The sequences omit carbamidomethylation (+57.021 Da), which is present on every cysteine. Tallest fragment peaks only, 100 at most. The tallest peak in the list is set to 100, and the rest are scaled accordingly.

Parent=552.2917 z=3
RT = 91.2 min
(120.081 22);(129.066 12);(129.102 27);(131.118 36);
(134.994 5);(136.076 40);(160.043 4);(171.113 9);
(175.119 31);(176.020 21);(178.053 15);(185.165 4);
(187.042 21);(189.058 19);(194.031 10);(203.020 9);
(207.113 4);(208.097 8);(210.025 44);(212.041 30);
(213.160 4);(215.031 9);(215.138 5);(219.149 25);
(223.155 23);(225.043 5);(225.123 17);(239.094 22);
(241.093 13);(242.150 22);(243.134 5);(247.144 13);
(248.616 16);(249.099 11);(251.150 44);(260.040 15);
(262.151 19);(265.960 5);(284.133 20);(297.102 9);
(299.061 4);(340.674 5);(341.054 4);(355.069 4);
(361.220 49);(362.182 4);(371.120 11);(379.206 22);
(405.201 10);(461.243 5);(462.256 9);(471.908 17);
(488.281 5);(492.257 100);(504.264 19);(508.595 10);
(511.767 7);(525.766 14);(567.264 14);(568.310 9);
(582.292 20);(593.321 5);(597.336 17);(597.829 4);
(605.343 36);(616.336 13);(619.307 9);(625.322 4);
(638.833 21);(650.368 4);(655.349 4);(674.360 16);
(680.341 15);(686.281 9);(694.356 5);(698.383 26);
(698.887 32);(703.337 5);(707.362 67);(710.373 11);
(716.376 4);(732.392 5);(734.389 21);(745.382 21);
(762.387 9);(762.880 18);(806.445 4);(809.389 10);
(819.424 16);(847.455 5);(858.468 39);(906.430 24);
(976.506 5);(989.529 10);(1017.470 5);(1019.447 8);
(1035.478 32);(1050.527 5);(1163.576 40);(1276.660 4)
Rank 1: LQHLKEGDELMVSR (prob. 0.99)
Chemical formula: C70H119N21O23S
Intensity explained: 38%
Cleavages seen: 12 of 13
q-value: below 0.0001
From protein: Ferredoxin--NADP reductase (fpr, Q9HYK7)
Measured neutral mass: 1653.853 Da
Stretches of unproven order: L1-Q2
Annotated peaks:
492.26: y(4)+
707.36: y(12)++
361.22: y(3)+
1163.58: y(10)+
605.34: y(5)+
1035.48: y(9)+
175.12: y(1)+
906.43: y(8)+
379.21: b(3)+
242.15: b(2)+
734.39: y(6)+
638.83: y(11)++
582.29: y(10)++
262.15: y(2)+
762.88: y(13)-NH3++
471.91: y(12)+++
225.12: b(2)-NH3+
525.77: b(9)++
762.39: y(13)-H2O++
1017.47: y(9)-H2O+
1050.53: b(9)+
461.24: b(8)++
716.38: y(6)-H2O+
1276.66: y(11)+
806.45: b(7)+
362.18: b(3)-NH3+

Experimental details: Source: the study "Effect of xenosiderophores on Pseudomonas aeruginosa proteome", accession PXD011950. Biological source: Pseudomonas aeruginosa PAO1. Cells lysed by sonication; protein precipitated with ammonium acetate in methanol, reduced, alkylated and digested with trypsin; nanoLC-MS/MS on an EASY-nLC 1000 with a Q Exactive Plus, label-free shotgun proteomics. Experimental condition: strain: PAO1; material: cell lysate; medium: iron-starvation medium. Digestion protease: trypsin.